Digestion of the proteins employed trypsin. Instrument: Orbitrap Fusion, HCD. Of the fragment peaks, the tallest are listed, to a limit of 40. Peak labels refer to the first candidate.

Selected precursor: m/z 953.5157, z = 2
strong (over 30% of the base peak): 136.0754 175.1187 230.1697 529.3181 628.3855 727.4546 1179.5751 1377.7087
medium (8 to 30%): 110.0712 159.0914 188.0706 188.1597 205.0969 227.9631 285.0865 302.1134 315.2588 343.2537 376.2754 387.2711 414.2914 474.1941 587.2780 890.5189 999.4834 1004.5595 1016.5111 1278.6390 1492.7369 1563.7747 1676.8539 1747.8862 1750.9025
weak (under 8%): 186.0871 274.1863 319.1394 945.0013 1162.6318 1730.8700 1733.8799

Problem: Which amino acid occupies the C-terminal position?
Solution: R, that is, arginine.

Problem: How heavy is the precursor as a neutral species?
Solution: The expression (m/z − 1.00728) × 2 evaluates to 1905.017 Da.

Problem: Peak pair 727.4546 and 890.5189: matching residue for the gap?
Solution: Between the peaks lies a gap of 163.0643, matching tyrosine (Y), for which the residue mass is 163.0633.

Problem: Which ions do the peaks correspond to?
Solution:
175.1187  y1 +R
274.1863  y2 +V
387.2711  y3 +L
1016.5111  y9
1179.5751  y10 +Y
1278.6390  y11 +V
1377.7087  y12 +V
1492.7369  y13 +D
1563.7747  y14 +A
343.2537  b1 +[TMT6plex]-I
414.2914  b2 +A
529.3181  b3 +D
628.3855  b4 +V
727.4546  b5 +V
890.5189  b6 +Y
1004.5595  b7 +N
1162.6318  b9 +AS
999.4834  y9-17
315.2588  a1
945.0013  prec-17^2+
186.0871  internal NA
136.0754  imm. Y
230.1697  whole tag

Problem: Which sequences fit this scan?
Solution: [TMT6plex]-IADVVYNASNNELVR (almost certain, 99%)

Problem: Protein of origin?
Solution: Small ribosomal subunit protein eS8 (RpS8, Q8MLY8), residues 78 to 92.

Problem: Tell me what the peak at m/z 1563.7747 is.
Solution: m/z: 1563.7747 | Ion: y14 | Description: the last 14 residues (ADVVYNASNNELVR), charge 1+

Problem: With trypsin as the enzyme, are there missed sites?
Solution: Zero missed sites.

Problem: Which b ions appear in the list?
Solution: b1, b2, b3, b4, b5, b6, b7 and b9.